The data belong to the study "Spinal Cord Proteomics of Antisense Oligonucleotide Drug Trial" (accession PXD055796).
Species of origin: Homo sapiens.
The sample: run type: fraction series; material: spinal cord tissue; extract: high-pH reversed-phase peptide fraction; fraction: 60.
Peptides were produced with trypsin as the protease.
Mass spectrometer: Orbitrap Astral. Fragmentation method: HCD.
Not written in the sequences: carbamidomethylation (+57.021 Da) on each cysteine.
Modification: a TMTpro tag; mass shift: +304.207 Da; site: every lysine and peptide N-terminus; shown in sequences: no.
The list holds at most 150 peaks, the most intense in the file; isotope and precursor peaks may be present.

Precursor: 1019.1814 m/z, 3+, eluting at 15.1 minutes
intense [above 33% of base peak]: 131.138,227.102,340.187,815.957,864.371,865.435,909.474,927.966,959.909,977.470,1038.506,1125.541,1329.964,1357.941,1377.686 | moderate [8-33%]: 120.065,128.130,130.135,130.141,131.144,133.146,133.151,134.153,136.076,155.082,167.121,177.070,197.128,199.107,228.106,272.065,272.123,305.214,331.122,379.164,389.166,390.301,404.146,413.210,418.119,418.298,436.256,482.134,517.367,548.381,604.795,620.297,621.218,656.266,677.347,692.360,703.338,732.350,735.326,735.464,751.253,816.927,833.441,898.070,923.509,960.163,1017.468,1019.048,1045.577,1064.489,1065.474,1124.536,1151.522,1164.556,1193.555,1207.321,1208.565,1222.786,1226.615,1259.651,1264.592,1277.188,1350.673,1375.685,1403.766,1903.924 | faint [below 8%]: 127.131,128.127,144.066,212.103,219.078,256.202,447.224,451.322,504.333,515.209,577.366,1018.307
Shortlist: {"ISGESMESTPELLLISSLEDTNETR": "99%"}
PTMs: only the fixed ones | Molecular formula: C122[13C]7H216N30[15N]2O50S | Monoisotopic mass: 3054.5239 Da | Precursor error: -0.5 ppm | Matched intensity: 34% | Bond coverage: 12 of 24 | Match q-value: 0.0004 | From protein: C-myc promoter-binding protein (DENND4A, Q7Z401) | Protein positions: 978-1002 | Organism: Homo sapiens | Observed mass: 3054.522 Da
Fragment annotation: 127.131 is tag reporter | 128.127 is tag reporter | 128.130 is tag reporter | 130.135 is tag reporter | 130.141 is tag reporter | 131.138 is tag reporter | 131.144 is tag reporter | 133.146 is tag reporter | 133.151 is tag reporter | 134.153 is tag reporter | 305.214 is cleaved tag | 331.122 is int. DTN | 340.187 is int. PEL | 390.301 is a1 | 418.298 is b1 | 620.297 is y5 | 735.326 is y6 | 864.371 is y7 | 909.474 is b6 | 977.470 is y8 | 1038.506 is b7 | 1064.489 is y9 | 1125.541 is b8 | 1151.522 is y10 | 1208.565 is b9-18 | 1264.592 is y11 | 1377.686 is y12